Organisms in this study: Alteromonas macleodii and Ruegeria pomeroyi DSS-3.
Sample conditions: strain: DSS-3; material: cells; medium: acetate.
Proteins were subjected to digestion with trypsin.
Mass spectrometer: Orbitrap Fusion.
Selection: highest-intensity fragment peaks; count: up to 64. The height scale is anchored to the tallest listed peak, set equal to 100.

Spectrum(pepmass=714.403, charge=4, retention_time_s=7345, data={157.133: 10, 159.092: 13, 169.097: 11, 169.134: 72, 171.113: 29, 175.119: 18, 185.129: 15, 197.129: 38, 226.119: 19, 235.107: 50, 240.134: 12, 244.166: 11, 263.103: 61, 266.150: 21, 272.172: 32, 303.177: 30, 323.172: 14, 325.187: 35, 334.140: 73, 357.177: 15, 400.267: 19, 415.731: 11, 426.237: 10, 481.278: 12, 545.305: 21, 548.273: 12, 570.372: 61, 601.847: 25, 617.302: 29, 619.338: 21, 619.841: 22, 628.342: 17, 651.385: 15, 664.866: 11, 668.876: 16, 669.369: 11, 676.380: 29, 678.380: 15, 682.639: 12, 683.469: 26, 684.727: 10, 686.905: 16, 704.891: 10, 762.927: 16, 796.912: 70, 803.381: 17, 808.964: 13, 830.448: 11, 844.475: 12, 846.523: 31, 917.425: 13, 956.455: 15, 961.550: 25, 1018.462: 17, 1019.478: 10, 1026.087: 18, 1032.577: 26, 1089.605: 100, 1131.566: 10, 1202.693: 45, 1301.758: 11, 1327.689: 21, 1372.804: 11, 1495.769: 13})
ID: GAPVQTIHPGPAIGSVAVLGADYLGLKPR (firm)
Modified residues: none | Calculated monoisotopic mass: 2853.5865 Da | Intensity explained: 41% | Backbone bonds with an ion: 14 of 28 | Taxon: Ruegeria pomeroyi | Measured neutral mass: 2853.583 Da
Matched peaks: y10 = 1089.61, y5 = 570.37, y11 = 1202.69, b4 = 325.19, y2 = 272.17, y7 = 846.52, internal PVQTIH = 676.38, y9 = 1032.58, y8 = 961.55, y11++ = 601.85, y10++ = 545.31, b3 = 226.12, y3 = 400.27, y21++ = 1026.09, y1 = 175.12, y13++ = 686.91, internal LGAD = 357.18, y12++ = 651.39, y13-NH3++ = 678.38, internal PGPA = 323.17, y8++ = 481.28, y12 = 1301.76, y13 = 1372.80, internal PVQT = 426.24
Likely co-fragmented peptide: DFAITPPAPVLTNWAQDAGR, 3+, precursor 714.03. Ions: b2 = 263.10, y3 = 303.18, b3 = 334.14, b5 = 548.27, y6 = 617.30, y7 = 803.38, y8 = 917.43, y14 = 1495.77